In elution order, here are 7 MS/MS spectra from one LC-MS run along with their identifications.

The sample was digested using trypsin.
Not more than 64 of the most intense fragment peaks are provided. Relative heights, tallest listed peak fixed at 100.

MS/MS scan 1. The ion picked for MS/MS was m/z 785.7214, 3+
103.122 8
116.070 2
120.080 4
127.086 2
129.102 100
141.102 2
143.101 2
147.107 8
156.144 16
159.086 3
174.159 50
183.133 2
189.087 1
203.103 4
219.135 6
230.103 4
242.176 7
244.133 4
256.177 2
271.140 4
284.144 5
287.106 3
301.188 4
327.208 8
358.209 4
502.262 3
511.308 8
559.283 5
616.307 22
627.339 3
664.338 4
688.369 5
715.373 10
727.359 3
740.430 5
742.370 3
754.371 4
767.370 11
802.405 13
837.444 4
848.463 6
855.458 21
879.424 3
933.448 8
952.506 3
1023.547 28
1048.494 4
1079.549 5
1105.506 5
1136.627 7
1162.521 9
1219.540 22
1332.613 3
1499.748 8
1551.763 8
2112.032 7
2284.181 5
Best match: KPTTAAGLDPAIGGGDMSVGGGSGPGK
Estimated probability: 99%
Assignments: 129.10 = y1-H2O, 271.14 = y7-H2O(2+), 301.19 = y3, 358.21 = y4, 502.26 = y6, 559.28 = y7, 616.31 = y8, 627.34 = b7, 715.37 = y9, 740.43 = b8, 802.41 = y10, 837.44 = b9-H2O, 855.46 = b9, 933.45 = y11, 952.51 = b10, 1023.55 = b11, 1105.51 = y13, 1136.63 = b12, 1162.52 = y14, 1219.54 = y15, 1332.61 = y16

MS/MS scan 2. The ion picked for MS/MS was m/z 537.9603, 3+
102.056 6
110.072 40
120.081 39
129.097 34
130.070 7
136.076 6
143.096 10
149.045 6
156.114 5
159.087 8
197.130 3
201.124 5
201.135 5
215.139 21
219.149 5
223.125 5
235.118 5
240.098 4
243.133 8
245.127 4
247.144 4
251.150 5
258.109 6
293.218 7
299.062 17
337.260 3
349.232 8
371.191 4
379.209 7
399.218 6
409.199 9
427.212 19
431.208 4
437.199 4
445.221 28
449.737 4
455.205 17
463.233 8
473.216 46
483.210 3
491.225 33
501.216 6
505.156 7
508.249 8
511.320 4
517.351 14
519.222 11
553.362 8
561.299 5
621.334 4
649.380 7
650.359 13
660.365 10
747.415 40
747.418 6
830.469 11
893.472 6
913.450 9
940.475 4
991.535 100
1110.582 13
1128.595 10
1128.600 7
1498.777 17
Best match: IEQLHPFPYAQLR
Estimated probability: 99%
Assignments: 102.06 = immonium E, 110.07 = immonium H, 120.08 = immonium F, 136.08 = immonium Y, 215.14 = a2, 243.13 = b2, 371.19 = b3, 379.21 = int QLH, 508.25 = int EQLH, 621.33 = b5, 650.36 = y5, 747.42 = y6, 991.54 = y8, 1128.60 = y9, 1498.78 = y12

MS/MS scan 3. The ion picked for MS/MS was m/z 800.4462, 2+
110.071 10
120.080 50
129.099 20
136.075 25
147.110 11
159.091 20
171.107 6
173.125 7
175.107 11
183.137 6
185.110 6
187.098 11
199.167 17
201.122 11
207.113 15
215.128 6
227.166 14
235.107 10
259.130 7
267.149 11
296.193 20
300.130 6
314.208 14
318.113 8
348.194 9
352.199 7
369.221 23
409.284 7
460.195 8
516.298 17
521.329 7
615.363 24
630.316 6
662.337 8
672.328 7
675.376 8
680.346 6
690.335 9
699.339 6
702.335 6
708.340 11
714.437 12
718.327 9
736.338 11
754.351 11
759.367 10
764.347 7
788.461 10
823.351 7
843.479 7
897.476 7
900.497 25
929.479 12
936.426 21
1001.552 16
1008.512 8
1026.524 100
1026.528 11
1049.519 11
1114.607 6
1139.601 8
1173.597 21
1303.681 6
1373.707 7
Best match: LLSLFPGLGYAASYK
Estimated probability: 99%
Assignments: 120.08 = immonium F, 136.08 = immonium Y, 296.19 = b3-H2O, 314.21 = b3, 348.19 = int SLF, 409.28 = b4-H2O, 759.37 = y7, 929.48 = y9, 1008.51 = y10-H2O, 1026.52 = y10, 1173.60 = y11, 1373.71 = y13

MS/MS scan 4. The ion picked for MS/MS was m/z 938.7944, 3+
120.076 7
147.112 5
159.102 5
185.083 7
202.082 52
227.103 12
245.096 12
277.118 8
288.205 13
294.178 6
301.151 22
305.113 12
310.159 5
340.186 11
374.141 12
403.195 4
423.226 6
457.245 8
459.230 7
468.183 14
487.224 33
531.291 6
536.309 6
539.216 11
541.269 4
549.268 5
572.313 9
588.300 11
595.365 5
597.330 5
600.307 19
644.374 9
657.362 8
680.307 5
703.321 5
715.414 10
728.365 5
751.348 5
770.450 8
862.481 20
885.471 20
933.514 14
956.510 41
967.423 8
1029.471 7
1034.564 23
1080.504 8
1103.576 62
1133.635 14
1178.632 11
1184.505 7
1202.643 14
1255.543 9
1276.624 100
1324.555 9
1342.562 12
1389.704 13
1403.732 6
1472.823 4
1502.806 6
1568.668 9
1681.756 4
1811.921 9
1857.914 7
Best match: NDGNPDTHSFVASPEIVTAFAIAGDLR
Estimated probability: 90%
Assignments: 202.08 = a2, 288.21 = y2, 340.19 = int PEI, 423.23 = y8-NH3(2+), 531.29 = y5, 644.37 = y6, 715.41 = y7, 862.48 = y8, 933.51 = y9, 1034.56 = y10, 1133.64 = y11, 1184.51 = b11, 1255.54 = b12, 1324.56 = b13-H2O, 1342.56 = b13, 1472.82 = y14, 1568.67 = b15, 1681.76 = b16

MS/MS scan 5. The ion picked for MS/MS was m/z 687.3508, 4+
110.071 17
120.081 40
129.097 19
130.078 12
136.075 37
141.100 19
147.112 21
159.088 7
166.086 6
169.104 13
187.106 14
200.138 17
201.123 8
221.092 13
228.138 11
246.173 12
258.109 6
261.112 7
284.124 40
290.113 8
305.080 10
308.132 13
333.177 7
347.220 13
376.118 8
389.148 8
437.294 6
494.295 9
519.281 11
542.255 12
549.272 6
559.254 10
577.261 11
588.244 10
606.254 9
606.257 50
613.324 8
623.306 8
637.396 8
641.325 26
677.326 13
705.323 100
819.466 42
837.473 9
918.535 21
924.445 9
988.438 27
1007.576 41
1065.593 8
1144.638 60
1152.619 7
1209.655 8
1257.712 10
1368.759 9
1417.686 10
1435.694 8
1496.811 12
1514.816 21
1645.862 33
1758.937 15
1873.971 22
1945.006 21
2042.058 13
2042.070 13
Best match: KGSM[+15.9949]ADVPADLMEQIHGLETLFTVK
Estimated probability: 99%
Assignments: 110.07 = immonium H, 120.08 = immonium F, 147.11 = y1, 201.12 = int TV, 258.11 = int EQ, 284.12 = int PAD, 389.15 = int MEQ, 494.30 = y4, 542.26 = b11-H2O(2+), 588.24 = b6-H2O, 606.25 = b6, 641.33 = b7-CH4SO, 677.33 = a7, 705.32 = b7, 819.47 = y7-H2O, 837.47 = y7, 924.45 = b10-CH4SO, 988.44 = b10, 1007.58 = y9, 1144.64 = y10, 1257.71 = y11, 1368.76 = y12-NH3, 1496.81 = y13-H2O, 1514.82 = y13, 1645.86 = y14, 1758.94 = y15, 1873.97 = y16, 1945.01 = y17, 2042.06 = y18

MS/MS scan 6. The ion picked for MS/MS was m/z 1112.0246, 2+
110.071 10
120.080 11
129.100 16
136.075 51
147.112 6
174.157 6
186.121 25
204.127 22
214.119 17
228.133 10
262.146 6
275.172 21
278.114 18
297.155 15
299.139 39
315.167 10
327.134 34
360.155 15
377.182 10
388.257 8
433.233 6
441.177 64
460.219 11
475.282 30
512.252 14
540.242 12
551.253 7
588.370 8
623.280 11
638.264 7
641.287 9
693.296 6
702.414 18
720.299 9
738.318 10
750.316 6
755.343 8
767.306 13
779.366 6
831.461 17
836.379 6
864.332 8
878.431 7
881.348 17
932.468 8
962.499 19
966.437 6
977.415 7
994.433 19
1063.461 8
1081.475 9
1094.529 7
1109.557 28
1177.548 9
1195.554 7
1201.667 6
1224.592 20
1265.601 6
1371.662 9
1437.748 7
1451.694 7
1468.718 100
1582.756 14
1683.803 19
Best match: YYNVTNPFDFMENISLAGK
Estimated probability: 99%
Assignments: 120.08 = immonium F, 136.08 = immonium Y, 147.11 = y1, 214.12 = int NV, 228.13 = int NI, 275.17 = y3, 278.11 = int YN, 297.16 = int NVT-H2O, 299.14 = a2, 315.17 = int NVT, 327.13 = b2, 360.16 = int PFD, 377.18 = int YNV, 388.26 = y4, 441.18 = b3, 460.22 = int TNPF, 475.28 = y5, 512.25 = a4, 540.24 = b4, 588.37 = y6, 623.28 = b5-H2O, 638.26 = int PFDFM, 641.29 = b5, 702.41 = y7, 738.32 = b6-NH3, 755.34 = b6, 767.31 = int PFDFME, 831.46 = y8, 962.50 = y9, 1109.56 = y10, 1224.59 = y11, 1371.66 = y12, 1451.69 = y13-NH3, 1468.72 = y13, 1582.76 = y14, 1683.80 = y15

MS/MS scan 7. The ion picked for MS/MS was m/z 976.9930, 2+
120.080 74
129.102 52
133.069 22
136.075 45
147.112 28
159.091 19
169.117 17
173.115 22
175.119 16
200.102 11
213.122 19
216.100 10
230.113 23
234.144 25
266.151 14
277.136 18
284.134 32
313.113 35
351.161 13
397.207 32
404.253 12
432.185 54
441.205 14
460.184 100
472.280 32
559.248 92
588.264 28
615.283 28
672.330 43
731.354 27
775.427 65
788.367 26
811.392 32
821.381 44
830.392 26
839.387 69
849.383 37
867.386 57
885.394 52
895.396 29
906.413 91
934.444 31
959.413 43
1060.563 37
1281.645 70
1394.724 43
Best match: [-17.0265]-QSNFVIDFLMGGVSAAVSK
Estimated probability: 99%
Assignments: 120.08 = immonium F, 129.10 = y1-H2O, 147.11 = y1, 230.11 = int SAA, 234.14 = y2, 313.11 = b3, 404.25 = y4, 432.19 = a4, 460.18 = b4, 559.25 = b5, 672.33 = b6, 775.43 = y9, 1281.65 = y13, 1394.72 = y14